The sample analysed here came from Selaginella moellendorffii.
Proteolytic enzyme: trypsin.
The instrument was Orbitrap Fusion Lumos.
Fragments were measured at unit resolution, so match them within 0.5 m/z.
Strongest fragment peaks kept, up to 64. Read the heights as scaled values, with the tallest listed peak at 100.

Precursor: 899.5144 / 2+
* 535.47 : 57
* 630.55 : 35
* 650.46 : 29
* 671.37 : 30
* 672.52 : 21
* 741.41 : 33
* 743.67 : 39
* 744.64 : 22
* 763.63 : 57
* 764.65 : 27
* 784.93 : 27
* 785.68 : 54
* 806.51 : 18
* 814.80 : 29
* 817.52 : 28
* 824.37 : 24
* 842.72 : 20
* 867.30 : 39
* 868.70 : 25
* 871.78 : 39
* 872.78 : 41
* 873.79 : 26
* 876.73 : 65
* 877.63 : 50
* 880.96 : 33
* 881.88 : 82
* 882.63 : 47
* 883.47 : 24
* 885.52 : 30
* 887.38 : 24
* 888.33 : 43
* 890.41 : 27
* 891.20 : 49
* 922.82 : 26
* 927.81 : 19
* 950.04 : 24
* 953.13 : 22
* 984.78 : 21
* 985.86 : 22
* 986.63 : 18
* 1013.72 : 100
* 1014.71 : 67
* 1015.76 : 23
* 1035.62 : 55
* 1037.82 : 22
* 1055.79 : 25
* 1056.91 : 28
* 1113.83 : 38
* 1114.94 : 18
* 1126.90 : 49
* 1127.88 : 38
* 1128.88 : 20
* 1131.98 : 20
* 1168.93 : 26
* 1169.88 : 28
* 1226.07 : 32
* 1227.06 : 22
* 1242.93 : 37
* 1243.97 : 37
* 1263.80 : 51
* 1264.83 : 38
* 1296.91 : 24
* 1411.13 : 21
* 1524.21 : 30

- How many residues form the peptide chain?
  Length: 15 residues.

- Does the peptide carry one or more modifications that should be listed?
  No modifications to list.

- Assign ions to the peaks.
  630.55 = y_5+, 743.67 = y_6+ +L, 871.78 = y_7+ +Q, 984.78 = y_8+ +I, 1113.83 = y_9+ +E, 1242.93 = y_10+ +E, 927.81 = b_8+, 1055.79 = b_9+ +Q, 1168.93 = b_10+ +L, 1296.91 = b_11+ +Q, 1037.82 = b_9-H2O+, 744.64 = y_6+ isotope, 1114.94 = y_9+ isotope

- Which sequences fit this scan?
  ISELLEEIQLQLLEK, firm